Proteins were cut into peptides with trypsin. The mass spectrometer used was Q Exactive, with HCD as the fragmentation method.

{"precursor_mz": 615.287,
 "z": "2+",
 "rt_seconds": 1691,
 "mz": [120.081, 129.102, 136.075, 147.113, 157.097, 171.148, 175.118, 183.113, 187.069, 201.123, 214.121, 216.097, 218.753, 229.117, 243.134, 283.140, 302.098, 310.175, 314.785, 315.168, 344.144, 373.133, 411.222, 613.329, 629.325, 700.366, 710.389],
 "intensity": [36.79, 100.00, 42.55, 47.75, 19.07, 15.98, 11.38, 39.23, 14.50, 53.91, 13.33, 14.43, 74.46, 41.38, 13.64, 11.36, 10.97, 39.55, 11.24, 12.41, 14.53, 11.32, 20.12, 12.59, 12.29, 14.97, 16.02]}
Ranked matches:
* IDDADAAFTYK (prob. 0.99)
Elemental formula: C55H80N12O20
Calculated mass: 1228.5612 Da
Bonds covered: 7 of 10
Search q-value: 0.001
Protein match: Class II aldolase/adducin domain protein (AFUA_3G01330, Q4WFR1)
Explained peaks:
- y1-18, 129.10
- a2, 201.12
- y1, 147.11
- Y immonium, 136.08
- b2, 229.12
- y2, 310.18
- F immonium, 120.08
- y3, 411.22
- y6, 700.37
- b3, 344.14
- int DA, 187.07
- y5(2+), 315.17
- y5, 629.33
- int DADA, 373.13
- int DDA, 302.10